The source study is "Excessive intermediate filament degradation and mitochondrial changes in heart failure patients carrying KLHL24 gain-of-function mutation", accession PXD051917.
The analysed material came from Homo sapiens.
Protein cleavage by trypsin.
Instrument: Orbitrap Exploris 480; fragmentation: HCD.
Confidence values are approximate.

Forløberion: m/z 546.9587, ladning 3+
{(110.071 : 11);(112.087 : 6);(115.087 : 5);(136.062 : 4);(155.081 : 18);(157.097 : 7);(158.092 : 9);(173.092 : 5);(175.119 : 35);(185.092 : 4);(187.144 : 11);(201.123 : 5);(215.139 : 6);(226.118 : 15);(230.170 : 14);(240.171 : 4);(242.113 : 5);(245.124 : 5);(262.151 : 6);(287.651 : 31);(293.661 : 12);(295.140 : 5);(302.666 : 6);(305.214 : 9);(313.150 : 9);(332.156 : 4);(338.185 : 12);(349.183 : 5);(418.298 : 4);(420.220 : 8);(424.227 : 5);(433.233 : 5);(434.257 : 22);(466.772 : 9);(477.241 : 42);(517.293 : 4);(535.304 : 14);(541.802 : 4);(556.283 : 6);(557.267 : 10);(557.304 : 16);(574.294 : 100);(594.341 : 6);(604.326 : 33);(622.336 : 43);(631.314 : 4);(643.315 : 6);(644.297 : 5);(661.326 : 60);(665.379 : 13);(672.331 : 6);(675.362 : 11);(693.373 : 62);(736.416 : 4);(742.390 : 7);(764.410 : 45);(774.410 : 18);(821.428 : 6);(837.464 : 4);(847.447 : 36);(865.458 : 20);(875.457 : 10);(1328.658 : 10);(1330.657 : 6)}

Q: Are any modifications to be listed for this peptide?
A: Yes - a TMTpro tag on the N-terminus.

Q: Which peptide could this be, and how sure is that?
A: (tmtpro)-ETSAATLSPGASSR - 99%

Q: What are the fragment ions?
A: 175.119 (y(1)) | 262.151 (y(2)) | 349.183 (y(3)) | 420.220 (y(4)) | 477.241 (y(5)) | 574.294 (y(6)) | 287.651 (y(6)^2+) | 661.326 (y(7)) | 774.410 (y(8)) | 875.457 (y(9)) | 434.257 (b(1)) | 535.304 (b(2)) | 622.336 (b(3)) | 693.373 (b(4)) | 764.410 (b(5)) | 865.458 (b(6)) | 158.092 (y(1)-NH3) | 245.124 (y(2)-NH3) | 332.156 (y(3)-NH3) | 556.283 (y(6)-H2O) | 557.267 (y(6)-NH3) | 643.315 (y(7)-H2O) | 644.297 (y(7)-NH3) | 517.293 (b(2)-H2O) | 604.326 (b(3)-H2O) | 675.362 (b(4)-H2O) | 847.447 (b(6)-H2O) | 594.341 (a(3)) | 665.379 (a(4)) | 736.416 (a(5)) | 837.464 (a(6)) | 155.081 (PG internal) | 157.097 (SP-CO internal) | 173.092 (AT internal) | 185.092 (SP internal) | 187.144 (TL-CO internal) | 201.123 (LS internal) | 215.139 (TL internal) | 226.118 (PGA internal) | 242.113 (SPG internal) | 313.150 (SPGA internal) | 112.087 (Imm-R-NH3) | 305.214 (tag ion)

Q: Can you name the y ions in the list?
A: y1, y2, y3, y4, y5, y6, y7, y8 and y9.

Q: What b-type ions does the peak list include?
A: b1, b2, b3, b4, b5 and b6.

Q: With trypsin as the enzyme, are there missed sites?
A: None present.